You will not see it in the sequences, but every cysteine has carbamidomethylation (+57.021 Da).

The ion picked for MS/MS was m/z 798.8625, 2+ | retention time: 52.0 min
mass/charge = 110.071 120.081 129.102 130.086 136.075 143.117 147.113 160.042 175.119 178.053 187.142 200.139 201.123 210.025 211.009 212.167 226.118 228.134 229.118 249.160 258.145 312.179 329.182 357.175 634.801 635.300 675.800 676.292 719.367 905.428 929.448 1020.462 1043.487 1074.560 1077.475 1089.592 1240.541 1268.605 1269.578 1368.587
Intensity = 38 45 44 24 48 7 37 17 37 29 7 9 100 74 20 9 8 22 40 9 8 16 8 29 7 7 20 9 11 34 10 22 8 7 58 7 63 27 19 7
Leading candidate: DIQYGDGEMYLHR
Confidence in the match: secure, 99%
Mods: none
Stretches of unproven order: D1-I2, G7-E8, M9-L11
Fragment assignments:
imm(H)	110.07
imm(Y)	136.08
y1	175.12
a2	201.12
b2	229.12
y2	312.18
a3	329.18
b3	357.18
y11-H2O 2+	675.80
y11-NH3 2+	676.29
y5	719.37
y7	905.43
y8	1020.46
y9	1077.48
y10	1240.54
y11	1368.59

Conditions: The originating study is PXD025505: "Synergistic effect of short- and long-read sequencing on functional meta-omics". The study compares short-read, long-read and hybrid metagenomic assemblies for gene and protein prediction. For one human fecal sample from a healthy volunteer, metatranscriptomic and metaproteomic data were used to check the metagenome-based protein predictions. The single metaproteomic run is searched against the predicted protein databases. Conditions of this sample: organism: human gut metagenome; material: feces; clinical group: healthy; extract: protein fraction from sequential DNA/RNA/protein extraction, in-gel tryptic digest. Proteins were cut into peptides with trypsin. MS instrument: Q Exactive HF.